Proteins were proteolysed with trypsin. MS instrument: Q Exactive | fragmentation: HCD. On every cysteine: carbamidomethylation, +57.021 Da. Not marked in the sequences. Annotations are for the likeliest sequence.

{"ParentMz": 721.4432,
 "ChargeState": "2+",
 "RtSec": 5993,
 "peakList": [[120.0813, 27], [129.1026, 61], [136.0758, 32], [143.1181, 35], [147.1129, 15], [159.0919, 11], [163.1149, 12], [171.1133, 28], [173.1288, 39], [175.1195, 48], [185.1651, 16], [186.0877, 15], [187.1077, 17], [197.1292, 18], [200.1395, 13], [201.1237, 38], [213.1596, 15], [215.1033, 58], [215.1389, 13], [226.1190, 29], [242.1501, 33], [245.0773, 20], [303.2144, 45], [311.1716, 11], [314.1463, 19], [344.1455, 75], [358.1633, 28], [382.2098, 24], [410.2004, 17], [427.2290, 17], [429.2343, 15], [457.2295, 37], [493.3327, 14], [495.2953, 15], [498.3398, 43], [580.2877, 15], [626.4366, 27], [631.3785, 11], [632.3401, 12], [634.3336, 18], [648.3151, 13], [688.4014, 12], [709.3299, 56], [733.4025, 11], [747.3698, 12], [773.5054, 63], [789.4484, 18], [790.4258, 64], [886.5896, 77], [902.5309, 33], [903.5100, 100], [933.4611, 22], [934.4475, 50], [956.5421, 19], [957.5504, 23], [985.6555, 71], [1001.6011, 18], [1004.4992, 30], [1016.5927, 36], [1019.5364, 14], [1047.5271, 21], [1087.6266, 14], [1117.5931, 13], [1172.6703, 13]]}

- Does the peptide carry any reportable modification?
  No, there is none to report.

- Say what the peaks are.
  120.0813 Imm-F, 175.1195 y1, 187.1077 a2, 215.1033 b2, 344.1455 b3, 358.1633 int. DEI, 429.2343 a4, 457.2295 b4, 493.3327 y8 2+, 498.3398 y4, 626.4366 y5, 773.5054 y6, 886.5896 y7, 985.6555 y8

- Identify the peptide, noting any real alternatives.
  {"VDEIVLFKPLLR": "99%"}